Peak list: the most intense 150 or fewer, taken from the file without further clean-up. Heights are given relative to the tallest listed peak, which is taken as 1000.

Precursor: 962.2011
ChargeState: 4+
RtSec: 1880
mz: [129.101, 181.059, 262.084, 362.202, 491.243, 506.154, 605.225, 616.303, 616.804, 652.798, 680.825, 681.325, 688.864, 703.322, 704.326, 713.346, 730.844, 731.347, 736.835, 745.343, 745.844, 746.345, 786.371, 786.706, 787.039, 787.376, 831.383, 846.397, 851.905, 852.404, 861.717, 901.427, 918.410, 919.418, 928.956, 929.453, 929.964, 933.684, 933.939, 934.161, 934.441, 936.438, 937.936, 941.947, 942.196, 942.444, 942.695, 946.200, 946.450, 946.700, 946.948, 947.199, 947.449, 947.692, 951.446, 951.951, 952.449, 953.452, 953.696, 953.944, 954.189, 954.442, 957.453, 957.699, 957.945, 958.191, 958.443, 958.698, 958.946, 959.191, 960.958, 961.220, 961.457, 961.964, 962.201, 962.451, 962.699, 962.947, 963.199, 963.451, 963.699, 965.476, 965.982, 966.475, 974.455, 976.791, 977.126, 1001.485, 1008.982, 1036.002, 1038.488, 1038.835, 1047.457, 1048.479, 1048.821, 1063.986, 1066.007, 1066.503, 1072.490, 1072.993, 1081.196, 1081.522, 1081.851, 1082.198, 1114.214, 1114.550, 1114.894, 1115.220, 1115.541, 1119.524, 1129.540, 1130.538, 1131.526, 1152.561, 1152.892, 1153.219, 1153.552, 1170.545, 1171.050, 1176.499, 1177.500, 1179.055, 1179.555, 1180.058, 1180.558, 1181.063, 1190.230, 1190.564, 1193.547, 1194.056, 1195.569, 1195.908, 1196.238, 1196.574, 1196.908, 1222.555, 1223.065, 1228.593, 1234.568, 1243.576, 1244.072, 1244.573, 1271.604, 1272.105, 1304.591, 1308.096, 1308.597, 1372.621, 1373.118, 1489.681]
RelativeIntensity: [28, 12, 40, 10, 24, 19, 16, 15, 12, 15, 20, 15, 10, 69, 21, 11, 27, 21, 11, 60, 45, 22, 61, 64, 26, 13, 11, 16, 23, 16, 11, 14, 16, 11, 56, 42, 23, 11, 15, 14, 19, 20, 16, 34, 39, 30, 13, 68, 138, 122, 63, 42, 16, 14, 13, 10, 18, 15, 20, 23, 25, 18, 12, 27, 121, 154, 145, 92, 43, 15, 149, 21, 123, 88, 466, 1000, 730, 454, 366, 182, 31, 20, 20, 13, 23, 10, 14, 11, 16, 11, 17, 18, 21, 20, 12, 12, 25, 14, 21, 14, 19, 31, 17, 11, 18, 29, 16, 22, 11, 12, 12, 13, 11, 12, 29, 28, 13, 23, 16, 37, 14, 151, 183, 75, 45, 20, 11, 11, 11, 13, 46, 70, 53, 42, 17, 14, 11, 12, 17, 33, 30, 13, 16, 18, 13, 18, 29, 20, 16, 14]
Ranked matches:
  NM[Oxidation]EDVKIQKEEEPENNTVIEGVKEESQPDENTK, probability 99%
Formula: C158H257N43O66S | Share of listed intensity explained: 76% | Backbone bonds with an ion: 26 of 32 | Source protein: SWI/SNF complex subunit SWI3 (SWI3, P32591) | Location: 160-192 | Taxon: Saccharomyces cerevisiae
Peak identities: 962.451 parent 4+ 13C, 962.699 parent 4+ 13C2, 962.201 parent 4+, 962.947 parent 4+ 13C3, 1179.555 y21 2+ 13C, 958.191 parent-NH3 4+ 13C, 1179.055 y21 2+, 958.443 parent-NH3 4+ 13C2, 946.450 parent-CH4SO 4+ 13C, 946.700 parent-CH4SO 4+ 13C2, 957.945 parent-NH3 4+, 958.698 parent-NH3 4+ 13C3, 1180.058 y21 2+ 13C2, 1195.908 y31 3+ 13C, 703.322 y6, 946.200 parent-CH4SO 4+, 786.706 y21 3+ 13C, 946.948 parent-CH4SO 4+ 13C3, 786.371 y21 3+, 745.343 b12 2+, 1196.238 y31 3+ 13C2, 1195.569 y31 3+, 745.844 b12 2+ 13C, 1180.558 y21 2+ 13C3, 1196.574 y31 3+ 13C3, 262.084 b2, 1176.499 y10, 1243.576 y22 2+, 1081.522 y28 3+ 13C, 1244.072 y22 2+ 13C, 1152.892 y30 3+ 13C, 1308.597 y23 2+ 13C, 1114.550 y29 3+ 13C, 129.101 y1-H2O, 1153.219 y30 3+ 13C2, 730.844 y13 2+, 957.699 parent-H2O 4+, 787.039 y21 3+ 13C2, 1066.007 y19 2+, 491.243 y4, 851.905 y15 2+, 974.455 b8, 1170.545 y21-NH3 2+, 746.345 b12 2+ 13C2, 1115.220 y29 3+ 13C3, 1047.457 y9, 731.347 y13 2+ 13C, 704.326 y6 13C, 1072.490 b18 2+, 680.825 b11 2+, 1372.621 y24 2+, 1048.479 b27 3+, 1081.196 y28 3+, 506.154 b4, 1308.096 y23 2+, 1272.105 b22 2+ 13C, 1114.214 y29 3+, 1081.851 y28 3+ 13C2, 1234.568 y22-H2O 2+, 1038.488 y27 3+, 918.410 y8, 1373.118 y24 2+ 13C, 1008.982 y18 2+, 605.225 b5, 1114.894 y29 3+ 13C2, 846.397 b7, 1271.604 b22 2+, 852.404 y15 2+ 13C, 1171.050 y21-NH3 2+ 13C, 652.798 y11 2+, 616.303 b10 2+, 681.325 b11 2+ 13C, 933.939 y32 4+ 13C, 1072.993 b18 2+ 13C, 1489.681 b12, 1066.503 y19 2+ 13C, 901.427 y16 2+, 1177.500 y10 13C, 977.126 b25 3+ 13C, 1194.056 b20 2+ 13C, 1153.552 y30 3+ 13C3, 1244.573 y22 2+ 13C2, 1304.591 y11, 1130.538 y20 2+, 787.376 y21 3+ 13C3, 1063.986 b18-NH3 2+, 1048.821 b27 3+ 13C, 616.804 b10 2+ 13C, 1152.561 y30 3+, 831.383 y7, 933.684 y32 4+, 1193.547 b20 2+, 919.418 y8 13C, 736.835 b12-NH3 2+, 362.202 y3, 976.791 b25 3+

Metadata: Species of origin: Saccharomyces cerevisiae. Sample conditions: material: purified SWI/SNF complex bound to nucleosomes; treatment: BS3 crosslinking; dose: 115 uM BS3; time: 2 h crosslinking. Proteins were digested with trypsin. The mass spectrometer used was LTQ Orbitrap Elite, with HCD as the fragmentation method.